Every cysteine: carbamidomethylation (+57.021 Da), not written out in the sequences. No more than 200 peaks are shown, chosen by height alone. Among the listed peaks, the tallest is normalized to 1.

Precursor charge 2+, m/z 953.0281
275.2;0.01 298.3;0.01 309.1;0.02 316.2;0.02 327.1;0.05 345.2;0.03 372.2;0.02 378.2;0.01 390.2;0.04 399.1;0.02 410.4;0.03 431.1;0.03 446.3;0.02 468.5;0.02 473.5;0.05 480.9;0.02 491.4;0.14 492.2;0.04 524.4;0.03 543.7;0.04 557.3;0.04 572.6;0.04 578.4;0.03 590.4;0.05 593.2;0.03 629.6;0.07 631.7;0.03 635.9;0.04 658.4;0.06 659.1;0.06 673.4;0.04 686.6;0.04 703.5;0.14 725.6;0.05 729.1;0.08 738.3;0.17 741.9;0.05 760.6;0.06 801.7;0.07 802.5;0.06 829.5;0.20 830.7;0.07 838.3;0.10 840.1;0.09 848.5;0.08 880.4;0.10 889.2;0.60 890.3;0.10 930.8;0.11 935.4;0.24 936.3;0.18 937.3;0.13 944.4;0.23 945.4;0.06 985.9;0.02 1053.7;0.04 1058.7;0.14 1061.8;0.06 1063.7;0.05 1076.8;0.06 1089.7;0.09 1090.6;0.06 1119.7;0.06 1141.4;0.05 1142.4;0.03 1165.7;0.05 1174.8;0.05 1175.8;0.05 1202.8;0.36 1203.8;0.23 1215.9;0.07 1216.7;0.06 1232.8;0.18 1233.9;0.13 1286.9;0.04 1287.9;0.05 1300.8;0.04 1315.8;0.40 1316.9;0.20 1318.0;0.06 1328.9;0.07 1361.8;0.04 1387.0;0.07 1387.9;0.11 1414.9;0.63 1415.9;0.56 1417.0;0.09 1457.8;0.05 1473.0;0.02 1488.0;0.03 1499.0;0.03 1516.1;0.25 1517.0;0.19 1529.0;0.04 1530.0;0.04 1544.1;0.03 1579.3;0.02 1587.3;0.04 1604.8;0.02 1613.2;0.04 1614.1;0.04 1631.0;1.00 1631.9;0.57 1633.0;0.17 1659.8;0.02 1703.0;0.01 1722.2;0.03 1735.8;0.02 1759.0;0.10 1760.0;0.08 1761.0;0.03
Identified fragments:
* 1631.0 = b14
* 1414.9 = b12
* 1631.9 = b14 iso1
* 1415.9 = b12 iso1
* 1315.8 = b11
* 1202.8 = b10
* 1516.1 = b13
* 944.4 = prec-18(2+)
* 1203.8 = b10 iso1
* 1316.9 = b11 iso1
* 829.5 = b7
* 1517.0 = b13 iso1
* 1232.8 = y10
* 738.3 = y12(2+)
* 491.4 = y4
* 703.5 = y6
* 1058.7 = y9-18
* 1233.9 = y10 iso1
* 1759.0 = b15
* 838.3 = y14(2+)
* 1089.7 = b9
* 1760.0 = b15 iso1
* 830.7 = b7 iso1
* 1090.6 = b9 iso1
* 1076.8 = y9
* 590.4 = y5
* 1457.8 = y12-17
* 673.4 = b6
* 1361.8 = y11
* 492.2 = y4 iso1
* 390.2 = y3
* 1499.0 = b13-17
* 1488.0 = a13
Assignment: MVAELERPYILVTDKK
P(correct): 99%
Also possible: none found
Modifications: none | Backbone bonds with an ion: 12 of 15 | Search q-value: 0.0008 | From protein: Chaperonin GroEL (groEL, A6QIM7) | Neutral mass: 1904.042 Da | Stretches of unproven order: M1-V2, A3-E4, P8-Y9

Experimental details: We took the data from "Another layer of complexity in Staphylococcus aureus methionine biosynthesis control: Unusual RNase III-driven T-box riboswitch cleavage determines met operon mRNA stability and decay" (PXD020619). This sample is of Staphylococcus aureus subsp. aureus str. Newman origin. Recorded for this sample: strain: Newman; material: cells; medium: chemically defined medium without methionine; treatment: methionine addition after methionine deprivation; dose: 10 mM methionine. Enzymatic digestion was performed using trypsin. MS2 resolution: low (0.5 m/z tolerance).